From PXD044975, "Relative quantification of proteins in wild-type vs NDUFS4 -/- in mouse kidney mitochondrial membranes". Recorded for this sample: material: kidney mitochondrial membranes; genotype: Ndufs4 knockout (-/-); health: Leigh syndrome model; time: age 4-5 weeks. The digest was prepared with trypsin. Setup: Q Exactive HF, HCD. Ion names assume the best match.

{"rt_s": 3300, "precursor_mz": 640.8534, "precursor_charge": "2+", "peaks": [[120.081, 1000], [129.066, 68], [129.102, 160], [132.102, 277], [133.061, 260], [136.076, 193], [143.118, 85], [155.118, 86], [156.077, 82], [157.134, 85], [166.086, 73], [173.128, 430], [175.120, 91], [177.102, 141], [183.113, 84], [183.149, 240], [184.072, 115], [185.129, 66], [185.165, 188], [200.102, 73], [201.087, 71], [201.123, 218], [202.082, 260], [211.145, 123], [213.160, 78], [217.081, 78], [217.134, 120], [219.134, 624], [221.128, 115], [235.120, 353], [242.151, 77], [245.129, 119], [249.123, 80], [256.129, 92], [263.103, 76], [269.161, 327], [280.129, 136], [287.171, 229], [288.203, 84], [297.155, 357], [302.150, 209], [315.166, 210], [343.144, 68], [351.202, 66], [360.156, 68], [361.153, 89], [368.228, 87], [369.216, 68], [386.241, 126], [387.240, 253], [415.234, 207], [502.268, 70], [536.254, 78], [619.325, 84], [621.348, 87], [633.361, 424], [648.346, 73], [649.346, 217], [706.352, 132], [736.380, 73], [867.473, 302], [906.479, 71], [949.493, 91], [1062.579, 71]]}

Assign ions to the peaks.
132.102: y1 +L
219.134: y2 +S
633.361: y6
867.473: y8 +PH
202.082: b3 +GGS
315.166: b4 +L
648.346: b7 +VPH
949.493: b10 +PFG
1062.579: b11 +I
201.123: y2-H2O
184.072: b3-H2O
297.155: b4-H2O
287.171: a4
302.150: internal PFG
415.234: internal PFGI
502.268: internal PFGIS
649.346: internal PHPFGI
120.081: imm F

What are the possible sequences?
GGSLVPHPFGISL
Certainty: 99%

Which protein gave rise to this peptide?
Low-density lipoprotein receptor-related protein 2 (Lrp2, A2ARV4), residues 596 to 608.

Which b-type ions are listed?
b3, b4, b7, b10 and b11.